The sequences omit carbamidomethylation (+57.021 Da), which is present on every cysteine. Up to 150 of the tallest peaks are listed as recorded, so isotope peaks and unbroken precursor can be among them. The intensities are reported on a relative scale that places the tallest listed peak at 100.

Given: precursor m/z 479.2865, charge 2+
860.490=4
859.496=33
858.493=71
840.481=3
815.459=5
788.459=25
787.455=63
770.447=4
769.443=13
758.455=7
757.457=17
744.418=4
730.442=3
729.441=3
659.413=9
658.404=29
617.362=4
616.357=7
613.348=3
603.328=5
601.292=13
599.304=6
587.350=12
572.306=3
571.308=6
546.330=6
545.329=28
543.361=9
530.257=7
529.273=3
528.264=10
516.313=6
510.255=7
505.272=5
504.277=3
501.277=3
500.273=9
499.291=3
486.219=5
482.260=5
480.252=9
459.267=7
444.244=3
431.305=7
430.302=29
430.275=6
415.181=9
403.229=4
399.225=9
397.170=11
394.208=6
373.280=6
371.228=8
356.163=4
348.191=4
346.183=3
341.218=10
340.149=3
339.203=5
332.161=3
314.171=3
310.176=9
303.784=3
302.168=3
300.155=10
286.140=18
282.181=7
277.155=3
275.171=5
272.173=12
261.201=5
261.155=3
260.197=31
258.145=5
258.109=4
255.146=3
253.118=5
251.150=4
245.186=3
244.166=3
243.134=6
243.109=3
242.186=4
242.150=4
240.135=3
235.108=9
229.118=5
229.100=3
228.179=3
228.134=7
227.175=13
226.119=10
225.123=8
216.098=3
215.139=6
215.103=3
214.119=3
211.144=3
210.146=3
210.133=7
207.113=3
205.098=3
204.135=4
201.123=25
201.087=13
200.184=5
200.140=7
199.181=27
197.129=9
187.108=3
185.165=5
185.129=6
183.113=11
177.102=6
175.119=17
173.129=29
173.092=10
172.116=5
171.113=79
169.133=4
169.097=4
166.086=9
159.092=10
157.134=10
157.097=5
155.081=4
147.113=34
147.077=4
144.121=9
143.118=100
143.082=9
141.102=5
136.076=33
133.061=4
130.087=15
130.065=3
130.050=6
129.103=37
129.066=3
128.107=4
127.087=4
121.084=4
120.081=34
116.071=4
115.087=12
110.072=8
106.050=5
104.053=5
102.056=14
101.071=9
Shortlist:
1. VAELDGLLK (99%)
Modified residues: none
Calculated monoisotopic mass: 956.5542 Da
Precursor mass error: +4.4 ppm
Intensity explained: 54%
Bond coverage: 8 of 8
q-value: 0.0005
Precursor neutral mass: 956.558 Da
Order not fixed by the main ion series: none
What each peak is: 102.056 = immonium E; 129.103 = y1-H2O; 130.087 = y1-NH3; 143.118 = a2; 144.121 = a2 isotope; 147.113 = y1; 171.113 = b2; 172.116 = b2 isotope; 173.092 = int(AE-CO); 199.181 = int(LL-CO); 200.184 = int(LL-CO) isotope; 201.087 = int(AE); 201.123 = int(LD-CO); 215.139 = int(EL-CO); 225.123 = int(EL-H2O); 227.175 = int(LL); 228.179 = int(LL) isotope; 229.118 = int(LD); 242.186 = y2-H2O; 243.134 = int(EL); 260.197 = y2; 261.201 = y2 isotope; 286.140 = int(LDG); 300.155 = b3; 314.171 = int(AEL); 373.280 = y3; 399.225 = int(LDGL); 415.181 = int(ELDG); 430.302 = y4; 431.305 = y4 isotope; 500.273 = a5; 501.277 = a5 isotope; 510.255 = b5-H2O; 528.264 = b5; 545.329 = y5; 546.330 = y5 isotope; 769.443 = y7-H2O; 770.447 = y7-H2O isotope; 787.455 = y7; 788.459 = y7 isotope; 840.481 = y8-H2O; 858.493 = y8; 859.496 = y8 isotope

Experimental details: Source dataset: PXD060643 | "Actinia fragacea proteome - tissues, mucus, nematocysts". Species sampled: Actinia fragacea. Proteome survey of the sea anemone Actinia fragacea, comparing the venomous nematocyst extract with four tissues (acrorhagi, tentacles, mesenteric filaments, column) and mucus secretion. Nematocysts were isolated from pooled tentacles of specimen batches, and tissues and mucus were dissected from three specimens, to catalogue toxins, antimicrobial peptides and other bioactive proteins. Protease for the digest: trypsin. The spectra come from Q Exactive HF, and fragmentation was by HCD.